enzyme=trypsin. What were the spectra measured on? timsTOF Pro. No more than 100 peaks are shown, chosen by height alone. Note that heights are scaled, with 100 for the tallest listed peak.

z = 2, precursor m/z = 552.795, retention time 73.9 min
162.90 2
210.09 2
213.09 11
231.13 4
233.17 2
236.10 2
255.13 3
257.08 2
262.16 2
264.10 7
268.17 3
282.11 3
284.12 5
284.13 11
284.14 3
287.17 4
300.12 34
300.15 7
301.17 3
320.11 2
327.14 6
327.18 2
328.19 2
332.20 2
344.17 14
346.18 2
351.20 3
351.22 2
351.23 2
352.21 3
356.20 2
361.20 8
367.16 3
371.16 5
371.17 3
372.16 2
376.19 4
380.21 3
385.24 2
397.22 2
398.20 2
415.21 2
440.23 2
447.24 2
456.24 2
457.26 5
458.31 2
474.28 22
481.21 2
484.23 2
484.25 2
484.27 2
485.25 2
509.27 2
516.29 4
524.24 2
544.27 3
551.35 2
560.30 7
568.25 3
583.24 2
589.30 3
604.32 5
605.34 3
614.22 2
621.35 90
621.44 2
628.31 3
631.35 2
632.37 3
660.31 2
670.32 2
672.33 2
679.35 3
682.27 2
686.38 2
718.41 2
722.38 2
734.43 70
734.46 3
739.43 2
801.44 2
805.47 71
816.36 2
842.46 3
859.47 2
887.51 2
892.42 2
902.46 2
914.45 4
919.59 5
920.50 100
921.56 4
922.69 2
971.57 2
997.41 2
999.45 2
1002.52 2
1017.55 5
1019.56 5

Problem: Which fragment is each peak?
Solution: y2 +WR at 361.20; y3 +L at 474.28; y4 +F at 621.35; y5 +I at 734.43; y6 +A at 805.47; y7 +D at 920.50; y8 +P at 1017.55; y8^2 at 509.27; b3 +SPD at 300.12; b4 +A at 371.16; b5 +I at 484.23; y2-NH3 at 344.17; y3-NH3 at 457.26; y4-NH3 at 604.32; b3-H2O at 282.11; a5 at 456.24; p-NH3^2 at 544.27; internal-DAI at 300.15; internal-AIF at 332.20; internal-FLW at 447.24; b4 13C at 372.16

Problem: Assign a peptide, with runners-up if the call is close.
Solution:
1) SPDAIFLWR, probability 0.99